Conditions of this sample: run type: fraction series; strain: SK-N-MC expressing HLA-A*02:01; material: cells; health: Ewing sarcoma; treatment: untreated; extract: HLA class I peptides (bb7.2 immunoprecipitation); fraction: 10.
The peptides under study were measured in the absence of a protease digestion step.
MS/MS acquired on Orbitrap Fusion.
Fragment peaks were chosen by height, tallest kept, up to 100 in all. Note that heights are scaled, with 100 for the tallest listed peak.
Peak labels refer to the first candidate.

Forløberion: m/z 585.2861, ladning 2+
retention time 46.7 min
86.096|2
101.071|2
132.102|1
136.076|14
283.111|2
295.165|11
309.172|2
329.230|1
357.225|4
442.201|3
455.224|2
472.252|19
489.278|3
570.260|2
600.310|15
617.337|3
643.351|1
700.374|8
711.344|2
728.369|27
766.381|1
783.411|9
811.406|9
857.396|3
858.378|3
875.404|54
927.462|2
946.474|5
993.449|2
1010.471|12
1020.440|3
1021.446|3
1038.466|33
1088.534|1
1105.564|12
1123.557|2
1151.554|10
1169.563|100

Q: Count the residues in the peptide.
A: Its length is 9 residues.

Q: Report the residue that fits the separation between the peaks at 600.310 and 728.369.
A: The spacing of 128.059 matches glutamine (Q), whose residue mass is 128.059.

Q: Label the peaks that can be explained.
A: 132.102 [y(1)] | 295.165 [y(2)] | 442.201 [y(3)] | 570.260 [y(4)] | 357.225 [b(3)] | 472.252 [b(4)] | 600.310 [b(5)] | 728.369 [b(6)] | 875.404 [b(7)] | 1038.466 [b(8)] | 455.224 [b(4)-NH3] | 711.344 [b(6)-NH3] | 811.406 [b(7)-CH4SO] | 857.396 [b(7)-H2O] | 858.378 [b(7)-NH3] | 1021.446 [b(8)-NH3] | 329.230 [a(3)] | 700.374 [a(6)] | 1010.471 [a(8)] | 1169.563 [parent] | 86.096 [immonium L/I] | 101.071 [immonium Q] | 136.076 [immonium Y]

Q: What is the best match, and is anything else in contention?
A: {"RSLDQQM(+15.99)YL": 0.99}

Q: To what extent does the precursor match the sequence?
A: Taking 585.2846 as the calculated m/z, the error equals +2.6 ppm.

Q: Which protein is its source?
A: A-kinase anchor protein 1, mitochondrial (AKAP1, Q92667), residues 737 to 745.

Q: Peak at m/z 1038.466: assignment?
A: The peak at m/z 1038.466 is assigned to b(8), which represents the first 8 residues (RSLDQQMY), charge 1+.

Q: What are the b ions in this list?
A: b3, b4, b5, b6, b7 and b8.